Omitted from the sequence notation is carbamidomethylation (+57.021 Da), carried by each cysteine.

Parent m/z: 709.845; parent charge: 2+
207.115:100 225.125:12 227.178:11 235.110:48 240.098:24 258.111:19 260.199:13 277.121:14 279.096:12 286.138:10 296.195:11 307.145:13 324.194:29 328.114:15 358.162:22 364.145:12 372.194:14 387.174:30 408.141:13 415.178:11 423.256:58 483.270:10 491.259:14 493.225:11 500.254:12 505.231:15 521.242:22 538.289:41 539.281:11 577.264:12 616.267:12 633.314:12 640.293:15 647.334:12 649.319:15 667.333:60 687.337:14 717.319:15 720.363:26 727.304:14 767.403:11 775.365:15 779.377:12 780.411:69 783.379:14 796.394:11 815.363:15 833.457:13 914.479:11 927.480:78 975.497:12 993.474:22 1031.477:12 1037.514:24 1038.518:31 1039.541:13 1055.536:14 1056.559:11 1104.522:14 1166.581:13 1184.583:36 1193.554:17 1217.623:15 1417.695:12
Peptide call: SFEQFLEDYLK
How sure: 0.99
Modifications: none
Calculated mass: 1417.6765 Da
Explained intensity: 51%
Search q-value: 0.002
Source protein: Sulfotransferase (LOC115575714, A0A671Z0J8)
Organism: Sparus aurata
Observed mass: 1417.675 Da
Stretches of unproven order: S1-F2, L10-K11
Interpreted peaks:
207.115 100 a2
225.125 12 unknown
227.178 11 unknown
235.110 48 b2
240.098 24 unknown
258.111 19 unknown
260.199 13 y2
277.121 14 unknown
279.096 12 internal DY
286.138 10 unknown
296.195 11 unknown
307.145 13 unknown
324.194 29 unknown
328.114 15 unknown
358.162 22 internal LED
364.145 12 b3
372.194 14 unknown
387.174 30 unknown
408.141 13 internal EDY
415.178 11 unknown
423.256 58 y3
483.270 10 unknown
491.259 14 unknown
493.225 11 unknown
500.254 12 unknown
505.231 15 internal FLED
521.242 22 unknown
538.289 41 y4
539.281 11 unknown
577.264 12 unknown
616.267 12 unknown
633.314 12 unknown
640.293 15 unknown
647.334 12 unknown
649.319 15 y5-18
667.333 60 y5
687.337 14 unknown
717.319 15 unknown
720.363 26 unknown
727.304 14 unknown
767.403 11 unknown
775.365 15 unknown
779.377 12 unknown
780.411 69 y6
783.379 14 unknown
796.394 11 unknown
815.363 15 unknown
833.457 13 unknown
914.479 11 unknown
927.480 78 y7
975.497 12 unknown
993.474 22 unknown
1031.477 12 unknown
1037.514 24 y8-18
1038.518 31 y8-17
1039.541 13 unknown
1055.536 14 y8
1056.559 11 unknown
1104.522 14 unknown
1166.581 13 y9-18
1184.583 36 y9
1193.554 17 unknown
1217.623 15 unknown
1417.695 12 unknown

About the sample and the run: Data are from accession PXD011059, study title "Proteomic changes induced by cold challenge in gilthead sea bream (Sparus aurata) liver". The sample was prepared from Sparus aurata. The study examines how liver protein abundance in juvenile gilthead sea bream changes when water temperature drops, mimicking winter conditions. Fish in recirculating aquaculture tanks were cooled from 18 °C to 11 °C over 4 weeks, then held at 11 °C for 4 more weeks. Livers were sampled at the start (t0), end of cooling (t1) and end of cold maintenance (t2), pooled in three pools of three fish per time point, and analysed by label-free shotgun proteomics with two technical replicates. Sample details: material: liver (pool of three fish); time: t1 (end of 4-week cooling to 11 °C); medium: experimental feed formulation; setting: recirculating aquaculture system tanks; extract: urea/thiourea/CHAPS protein extract, filter-aided tryptic digest. Proteins were cut into peptides with trypsin. What were the spectra measured on? Q-Tof Ultima.